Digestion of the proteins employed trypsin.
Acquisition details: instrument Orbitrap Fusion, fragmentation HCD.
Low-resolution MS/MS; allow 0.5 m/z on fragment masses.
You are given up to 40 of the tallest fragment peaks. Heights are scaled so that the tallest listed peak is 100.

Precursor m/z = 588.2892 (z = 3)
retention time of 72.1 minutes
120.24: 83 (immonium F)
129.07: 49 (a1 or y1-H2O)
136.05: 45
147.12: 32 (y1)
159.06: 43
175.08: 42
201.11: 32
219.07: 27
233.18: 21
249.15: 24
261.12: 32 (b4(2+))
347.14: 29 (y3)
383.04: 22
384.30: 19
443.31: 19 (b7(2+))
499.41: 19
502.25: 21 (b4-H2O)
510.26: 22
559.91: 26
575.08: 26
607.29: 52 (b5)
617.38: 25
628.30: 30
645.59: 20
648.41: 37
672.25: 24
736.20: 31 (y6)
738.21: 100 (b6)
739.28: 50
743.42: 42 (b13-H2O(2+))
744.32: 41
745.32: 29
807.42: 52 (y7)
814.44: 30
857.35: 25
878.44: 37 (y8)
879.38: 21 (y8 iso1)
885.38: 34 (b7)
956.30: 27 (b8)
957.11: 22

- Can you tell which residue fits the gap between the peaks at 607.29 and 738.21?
  A gap of 130.92 fits methionine (M), residue mass 131.04.

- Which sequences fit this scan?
    RESFSMFAAM(+15.99)LESLK (prob. 99%)